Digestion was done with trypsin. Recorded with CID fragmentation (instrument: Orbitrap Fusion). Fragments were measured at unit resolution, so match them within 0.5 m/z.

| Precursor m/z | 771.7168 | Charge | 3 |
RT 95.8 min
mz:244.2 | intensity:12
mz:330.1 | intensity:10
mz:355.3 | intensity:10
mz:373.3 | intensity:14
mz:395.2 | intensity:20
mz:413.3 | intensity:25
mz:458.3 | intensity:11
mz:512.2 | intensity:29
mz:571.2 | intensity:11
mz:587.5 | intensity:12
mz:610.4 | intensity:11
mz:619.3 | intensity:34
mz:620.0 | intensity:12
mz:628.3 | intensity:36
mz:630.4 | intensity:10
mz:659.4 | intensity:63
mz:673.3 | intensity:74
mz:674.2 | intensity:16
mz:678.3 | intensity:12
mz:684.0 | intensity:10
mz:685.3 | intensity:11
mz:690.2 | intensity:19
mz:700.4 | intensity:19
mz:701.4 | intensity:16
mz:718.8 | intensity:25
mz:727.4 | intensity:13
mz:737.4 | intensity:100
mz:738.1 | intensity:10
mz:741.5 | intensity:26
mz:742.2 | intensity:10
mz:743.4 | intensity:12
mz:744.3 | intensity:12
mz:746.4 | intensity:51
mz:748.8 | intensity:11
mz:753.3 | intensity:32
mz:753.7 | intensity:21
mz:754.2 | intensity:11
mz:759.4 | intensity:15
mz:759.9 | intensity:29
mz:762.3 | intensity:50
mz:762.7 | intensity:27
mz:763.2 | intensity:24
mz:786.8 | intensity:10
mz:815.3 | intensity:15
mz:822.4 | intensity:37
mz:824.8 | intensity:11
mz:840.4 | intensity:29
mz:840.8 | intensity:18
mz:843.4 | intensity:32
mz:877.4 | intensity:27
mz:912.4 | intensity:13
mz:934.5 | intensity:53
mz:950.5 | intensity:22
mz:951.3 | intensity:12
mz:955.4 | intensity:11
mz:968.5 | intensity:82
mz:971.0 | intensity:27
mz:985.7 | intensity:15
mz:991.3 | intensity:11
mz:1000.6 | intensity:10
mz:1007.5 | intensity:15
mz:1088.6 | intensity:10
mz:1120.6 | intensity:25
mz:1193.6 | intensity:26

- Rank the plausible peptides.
  LTASPSALVQPQWGMSPQMQR (prob. 99%)

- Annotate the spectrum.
  373.3 b4, 628.3 b7, 659.4 y5, 673.3 y11^2, 718.8 b14^2, 737.4 y12^2, 741.5 b8, 746.4 y6, 786.8 y13^2, 822.4 b9-18, 840.4 b9, 843.4 y14^2, 877.4 y7, 934.5 y8, 950.5 b10-18, 951.3 b10-18+i, 968.5 b10, 971.0 y17^2, 1120.6 y9, 1193.6 b12

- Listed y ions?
  y5, y6, y7, y8, y9, y11, y12, y13, y14 and y17.

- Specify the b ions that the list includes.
  b4, b7, b8, b9, b10, b12 and b14.

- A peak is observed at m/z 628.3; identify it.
  The signal at m/z 628.3 corresponds to b7, namely the first 7 residues (LTASPSA), charge 1+.

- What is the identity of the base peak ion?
  m/z 737.4 is y12^2: the last 12 residues (QPQWGMSPQMQR), charge 2+.